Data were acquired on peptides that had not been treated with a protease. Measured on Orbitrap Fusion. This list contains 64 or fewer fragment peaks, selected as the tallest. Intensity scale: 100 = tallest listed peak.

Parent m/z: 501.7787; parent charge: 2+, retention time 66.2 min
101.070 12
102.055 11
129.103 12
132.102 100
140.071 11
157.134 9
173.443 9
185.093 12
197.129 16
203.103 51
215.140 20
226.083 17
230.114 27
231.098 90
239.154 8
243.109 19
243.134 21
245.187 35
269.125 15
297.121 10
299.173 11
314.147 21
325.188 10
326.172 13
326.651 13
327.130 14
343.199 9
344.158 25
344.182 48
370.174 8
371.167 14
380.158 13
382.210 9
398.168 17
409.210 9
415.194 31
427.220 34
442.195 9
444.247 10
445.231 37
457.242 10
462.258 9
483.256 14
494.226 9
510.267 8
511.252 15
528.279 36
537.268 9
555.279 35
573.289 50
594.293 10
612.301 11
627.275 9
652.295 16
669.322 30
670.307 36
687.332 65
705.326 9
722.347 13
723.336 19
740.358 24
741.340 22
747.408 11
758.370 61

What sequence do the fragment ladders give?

The precursor is at m/z 501.7787, its charge is 2+, and its neutral mass is 1001.543 Da.

We read the b series from the N-terminus, starting from a proton (1.007):
b2 231.098: +230.091 = maybe E + T, or M + V; order not shown
b3 344.182: +113.084 = L/I
b4 445.231: +101.049 = T
b5 573.289: +128.058 = Q
b6 687.332: +114.043 = N
b7 758.370: +71.038 = A
Interval from the last b ion to the full peptide (MH+ less H2O): 226.17 = a mass that would fit L/I + L/I

Together the steps give {230.091}LTQNA{226.17}, with each open stretch written as its mass. L is written for L/I.

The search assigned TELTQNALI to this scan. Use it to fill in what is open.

TE weighs 230.090, for the gap of 230.091.
LI weighs 226.168, for the gap of 226.17.
Calculated mass 1001.539 Da; observed 1001.543 Da.

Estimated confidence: 0.99
Explained peaks: 101.070 (imm Q); 102.055 (imm E); 132.102 (y1); 197.129 (internal LT-H2O); 203.103 (a2); 215.140 (internal LT); 230.114 (internal TQ); 231.098 (b2); 243.109 (internal QN); 243.134 (internal EL); 245.187 (y2); 299.173 (internal NAL); 314.147 (internal QNA); 325.188 (internal LTQ-H2O); 326.172 (b3-H2O); 343.199 (internal LTQ); 344.158 (internal TQN); 344.182 (b3); 415.194 (internal TQNA); 427.220 (b4-H2O); 445.231 (b4); 457.242 (internal LTQN); 555.279 (b5-H2O); 573.289 (b5); 669.322 (b6-H2O); 670.307 (b6-NH3); 687.332 (b6); 740.358 (b7-H2O); 741.340 (b7-NH3); 758.370 (b7)